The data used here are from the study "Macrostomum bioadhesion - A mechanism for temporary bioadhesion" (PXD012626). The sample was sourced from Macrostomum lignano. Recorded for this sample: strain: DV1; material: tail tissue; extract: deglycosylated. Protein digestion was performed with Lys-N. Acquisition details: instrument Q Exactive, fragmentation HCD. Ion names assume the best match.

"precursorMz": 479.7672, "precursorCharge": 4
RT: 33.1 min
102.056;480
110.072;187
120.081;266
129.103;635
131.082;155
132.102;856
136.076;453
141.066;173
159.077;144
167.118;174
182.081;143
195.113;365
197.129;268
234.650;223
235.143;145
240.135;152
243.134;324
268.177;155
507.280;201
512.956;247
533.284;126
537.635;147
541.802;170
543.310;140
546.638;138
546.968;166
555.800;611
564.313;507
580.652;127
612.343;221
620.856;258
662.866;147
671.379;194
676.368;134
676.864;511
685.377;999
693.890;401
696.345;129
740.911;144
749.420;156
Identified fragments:
y1 +L: 132.102
b9(2+): 564.313
b10(2+) +I: 620.856
b11(2+) +E: 685.377
b12(2+) +K: 749.420
y2-18: 243.134
b2-17: 268.177
b9-17(2+): 555.800
b10-17(2+): 612.343
b11-18(2+): 676.368
b11-17(2+): 676.864
b12-17(2+): 740.911
int(GT-28): 131.082
int(GT-18): 141.066
int(GT): 159.077
immonium E: 102.056
Leading candidate: KREVSLREEIEKGTEL (90%)
Modifications: none | Precursor mass error: +1.2 ppm | Bonds covered: 5 of 15 | Taxon: Macrostomum lignano | Measured neutral mass: 1915.040 Da | Order taken from the database: K1-E9, G13-E15